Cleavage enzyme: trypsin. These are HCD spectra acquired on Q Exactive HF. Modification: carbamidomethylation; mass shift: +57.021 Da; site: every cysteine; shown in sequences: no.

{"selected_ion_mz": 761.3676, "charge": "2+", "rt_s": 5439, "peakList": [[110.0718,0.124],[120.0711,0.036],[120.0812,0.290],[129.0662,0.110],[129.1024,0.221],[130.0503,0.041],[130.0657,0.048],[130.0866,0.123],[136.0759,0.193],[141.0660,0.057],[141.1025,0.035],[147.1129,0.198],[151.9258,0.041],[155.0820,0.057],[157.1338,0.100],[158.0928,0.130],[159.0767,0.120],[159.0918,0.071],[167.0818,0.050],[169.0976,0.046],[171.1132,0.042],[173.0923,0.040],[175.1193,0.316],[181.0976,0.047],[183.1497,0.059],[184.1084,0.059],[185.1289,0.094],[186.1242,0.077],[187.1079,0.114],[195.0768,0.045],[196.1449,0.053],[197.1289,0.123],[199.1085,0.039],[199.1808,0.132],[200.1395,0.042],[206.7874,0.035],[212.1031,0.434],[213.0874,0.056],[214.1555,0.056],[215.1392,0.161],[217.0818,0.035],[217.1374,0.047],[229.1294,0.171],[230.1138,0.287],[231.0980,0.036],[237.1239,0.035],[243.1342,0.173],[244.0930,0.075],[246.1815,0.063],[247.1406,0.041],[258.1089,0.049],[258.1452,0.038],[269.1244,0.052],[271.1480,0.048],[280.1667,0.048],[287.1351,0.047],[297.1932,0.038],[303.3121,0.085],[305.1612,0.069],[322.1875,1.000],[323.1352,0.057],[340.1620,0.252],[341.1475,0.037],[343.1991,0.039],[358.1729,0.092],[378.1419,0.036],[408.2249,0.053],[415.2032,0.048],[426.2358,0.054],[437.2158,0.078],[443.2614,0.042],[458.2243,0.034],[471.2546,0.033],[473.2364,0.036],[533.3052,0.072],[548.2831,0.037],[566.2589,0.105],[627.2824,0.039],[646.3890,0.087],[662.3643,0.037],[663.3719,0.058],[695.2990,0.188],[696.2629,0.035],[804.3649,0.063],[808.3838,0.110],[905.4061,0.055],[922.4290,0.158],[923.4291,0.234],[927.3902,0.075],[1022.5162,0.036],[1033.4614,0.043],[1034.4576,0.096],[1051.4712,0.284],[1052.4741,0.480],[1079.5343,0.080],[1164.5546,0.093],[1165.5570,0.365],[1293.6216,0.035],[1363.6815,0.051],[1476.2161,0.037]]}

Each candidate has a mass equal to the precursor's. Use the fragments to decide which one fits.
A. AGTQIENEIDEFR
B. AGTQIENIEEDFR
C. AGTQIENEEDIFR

B, sequence AGTQIENIEEDFR.

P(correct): 99%
Identified fragments:
- 120.0812: F immonium
- 129.0662: b2+
- 141.0660: int. GT-H2O
- 158.0928: y1-NH3+
- 159.0767: int. GT
- 175.1193: y1+
- 212.1031: b3-H2O+
- 215.1392: int. IE-CO
- 230.1138: b3+
- 243.1342: int. IE
- 244.0930: int. EN
- 269.1244: int. GTQ-H2O
- 287.1351: int. GTQ
- 305.1612: y2-NH3+
- 322.1875: y2+
- 340.1620: b4-H2O+
- 341.1475: b4-NH3+
- 343.1991: int. TQI
- 358.1729: b4+
- 437.2158: y3+
- 443.2614: a5+
- 471.2546: b5+
- 566.2589: y4+
- 695.2990: y5+
- 808.3838: y6+
- 905.4061: y7-NH3+
- 922.4290: y7+
- 1033.4614: y8-H2O+
- 1051.4712: y8+
- 1164.5546: y9+